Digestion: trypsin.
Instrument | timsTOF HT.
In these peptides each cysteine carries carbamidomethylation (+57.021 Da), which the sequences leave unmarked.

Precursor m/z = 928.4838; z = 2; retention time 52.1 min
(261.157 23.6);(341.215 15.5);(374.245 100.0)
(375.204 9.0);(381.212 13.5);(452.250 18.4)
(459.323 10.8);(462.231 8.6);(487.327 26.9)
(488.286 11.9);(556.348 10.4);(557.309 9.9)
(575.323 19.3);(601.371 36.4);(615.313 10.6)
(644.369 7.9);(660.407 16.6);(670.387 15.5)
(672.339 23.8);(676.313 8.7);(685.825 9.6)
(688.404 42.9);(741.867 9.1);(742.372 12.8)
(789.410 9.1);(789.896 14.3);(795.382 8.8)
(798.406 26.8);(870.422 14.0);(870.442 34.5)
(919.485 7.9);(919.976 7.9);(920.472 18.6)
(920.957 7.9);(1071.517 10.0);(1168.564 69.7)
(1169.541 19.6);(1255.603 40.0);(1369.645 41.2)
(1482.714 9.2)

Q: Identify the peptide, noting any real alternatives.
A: FILINSPSNPTGYAFSK (prob. 99%)

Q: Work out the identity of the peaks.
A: y3 +FSK 381.212; y4 +A 452.250; y5 +Y 615.313; y6 +G 672.339; y8 +PT 870.442; y10 +SN 1071.517; y11 +P 1168.564; y12 +S 1255.603; y13 +N 1369.645; y14 +I 1482.714; y14^2 741.867; y15^2 +L 798.406; b2 +FI 261.157; b3 +L 374.245; b4 +I 487.327; b5 +N 601.371; b6 +S 688.404; y13-H2O^2 676.313; y15-H2O^2 789.410; y15-NH3^2 789.896; b6-H2O 670.387; a6 660.407; precursor-H2O^2 919.485; precursor-NH3^2 919.976; y14^2 13C 742.372

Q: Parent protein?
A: Aromatic-amino-acid aminotransferase 2 (NEF87_002444, A0ABY6HUD6), residues 163 to 179.

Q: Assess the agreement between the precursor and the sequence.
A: A theoretical m/z of 928.4831 puts the error at +0.8 ppm.